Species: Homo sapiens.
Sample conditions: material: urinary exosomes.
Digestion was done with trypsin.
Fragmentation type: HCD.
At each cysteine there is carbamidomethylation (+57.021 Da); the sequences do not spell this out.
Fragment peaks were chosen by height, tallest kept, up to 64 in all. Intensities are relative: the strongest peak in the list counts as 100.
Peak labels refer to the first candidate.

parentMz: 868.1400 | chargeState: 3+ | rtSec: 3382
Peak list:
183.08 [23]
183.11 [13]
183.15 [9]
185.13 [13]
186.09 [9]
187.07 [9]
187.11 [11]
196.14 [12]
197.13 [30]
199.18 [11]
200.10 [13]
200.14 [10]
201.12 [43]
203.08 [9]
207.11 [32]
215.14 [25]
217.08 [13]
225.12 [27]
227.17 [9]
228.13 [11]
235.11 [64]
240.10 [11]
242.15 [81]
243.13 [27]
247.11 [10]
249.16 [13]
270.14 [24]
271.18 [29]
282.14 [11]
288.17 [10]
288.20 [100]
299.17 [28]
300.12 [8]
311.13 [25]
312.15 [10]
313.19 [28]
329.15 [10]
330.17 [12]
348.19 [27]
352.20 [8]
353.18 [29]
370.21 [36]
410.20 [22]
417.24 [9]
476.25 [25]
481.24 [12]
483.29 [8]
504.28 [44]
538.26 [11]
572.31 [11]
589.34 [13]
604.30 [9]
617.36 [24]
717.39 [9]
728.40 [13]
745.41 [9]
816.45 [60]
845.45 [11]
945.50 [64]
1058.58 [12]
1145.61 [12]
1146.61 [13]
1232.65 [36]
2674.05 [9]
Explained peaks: 288.20 y2; 242.15 LQ internal; 945.50 y8; 235.11 b2; 816.45 y7; 504.28 y4; 201.12 IS internal; 370.21 QLQ internal; 1232.65 y11; 207.11 a2; 271.18 y2-NH3; 313.19 ALQ internal; 243.13 IQ(+0.98) internal; 348.19 b3; 215.14 IQ(+0.98)-CO internal; 311.13 EAQ-H2O internal; 476.25 b4; 617.36 y5; 200.10 AQ internal; 185.13 AL internal; 183.11 IS-H2O internal; 217.08 SE internal; 728.40 y6-NH3; 589.34 b5; 1146.61 y10 isotope; 1058.58 y9; 1145.61 y10; 330.17 SIE internal; 199.18 LI-CO internal; 845.45 b7; 572.31 b5-NH3; 312.15 SIE-H2O internal; 329.15 EAQ internal; 717.39 b6; 187.07 Q(+0.98)G internal; 417.24 y3; 745.41 y6; 227.17 LI internal; 483.29 LQLQ internal
Interpretation: YALQLQQIQ(+0.98)GLISSIEAQLSELR (80%); YALQLQQIQGLISSIEAQLSELR with an M+1 precursor (15%)
A deamidated peptide is hard to tell from a heavier isotope of the unmodified one.
Taxon: Homo sapiens